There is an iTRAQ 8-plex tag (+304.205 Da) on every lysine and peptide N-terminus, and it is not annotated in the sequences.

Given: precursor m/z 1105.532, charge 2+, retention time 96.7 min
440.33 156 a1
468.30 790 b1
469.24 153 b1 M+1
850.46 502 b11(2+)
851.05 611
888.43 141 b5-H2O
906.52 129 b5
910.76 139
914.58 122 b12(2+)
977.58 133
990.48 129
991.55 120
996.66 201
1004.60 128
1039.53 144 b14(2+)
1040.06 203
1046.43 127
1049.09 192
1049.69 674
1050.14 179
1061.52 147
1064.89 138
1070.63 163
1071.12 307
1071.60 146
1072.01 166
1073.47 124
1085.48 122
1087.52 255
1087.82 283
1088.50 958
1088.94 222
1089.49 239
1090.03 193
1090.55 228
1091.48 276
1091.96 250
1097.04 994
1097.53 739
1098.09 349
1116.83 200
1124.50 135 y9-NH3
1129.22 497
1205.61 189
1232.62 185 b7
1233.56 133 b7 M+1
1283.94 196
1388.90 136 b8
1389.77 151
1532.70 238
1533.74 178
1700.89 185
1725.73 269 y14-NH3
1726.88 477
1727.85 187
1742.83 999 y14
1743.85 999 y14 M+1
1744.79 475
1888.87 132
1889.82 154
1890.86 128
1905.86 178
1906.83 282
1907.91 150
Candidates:
- YPNQVYYRPVDQYSN	99%
Mods: only the fixed ones
Molecular formula: C94[13C]7H144N25[15N]O30
Calculated monoisotopic mass: 2209.0747 Da
Bond coverage: 7 of 14
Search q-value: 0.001
Specificity: one end was not made by the enzyme

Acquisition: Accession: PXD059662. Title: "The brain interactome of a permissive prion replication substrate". organism=Mus musculus. Conditions of this sample: material: brain; treatment: in vivo formaldehyde crosslinking (transcardiac perfusion); extract: anti-PrP immunoprecipitation eluate (HuM-D18 Fab), tryptic peptides. The protease used was trypsin. How were the spectra acquired? On Orbitrap Fusion, using CID. Fragment masses are of low resolution, good to about 0.5 m/z.